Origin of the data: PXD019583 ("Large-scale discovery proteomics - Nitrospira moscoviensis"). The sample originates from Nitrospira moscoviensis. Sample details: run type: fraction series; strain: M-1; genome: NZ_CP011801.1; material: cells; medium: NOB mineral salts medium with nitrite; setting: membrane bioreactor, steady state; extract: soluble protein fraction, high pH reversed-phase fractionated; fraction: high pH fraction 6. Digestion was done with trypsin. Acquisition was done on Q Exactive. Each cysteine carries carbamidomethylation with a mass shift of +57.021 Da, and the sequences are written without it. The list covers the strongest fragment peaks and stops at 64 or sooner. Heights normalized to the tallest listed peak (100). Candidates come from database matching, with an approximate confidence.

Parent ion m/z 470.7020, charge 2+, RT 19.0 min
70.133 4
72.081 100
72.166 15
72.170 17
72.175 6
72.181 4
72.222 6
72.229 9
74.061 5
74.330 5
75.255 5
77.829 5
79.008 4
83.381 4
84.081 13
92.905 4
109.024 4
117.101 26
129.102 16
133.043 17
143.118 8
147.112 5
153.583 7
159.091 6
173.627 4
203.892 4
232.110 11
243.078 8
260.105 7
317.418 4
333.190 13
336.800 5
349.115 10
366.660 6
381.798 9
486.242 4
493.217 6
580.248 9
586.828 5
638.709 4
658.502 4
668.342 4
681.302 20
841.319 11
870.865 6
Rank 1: VCTSCWK (prob. 99%)
Modified residues: only the fixed ones; Formula: C39H61N11O12S2; Theoretical neutral mass: 939.3943 Da; Explained intensity: 55%; Cleavages seen: 6 of 6; Taxon: Nitrospira moscoviensis; Order not shown by the fragments: none
Fragment ions:
Imm-V 72.08
Imm-T 74.06
Imm-K-NH3 84.08
y1-H2O 129.10
Imm-C(cam) 133.04
y1 147.11
Imm-W 159.09
a2 232.11
b2 260.11
y2 333.19
internal CTS 349.12
y3 493.22
y4 580.25
y5 681.30
y6 841.32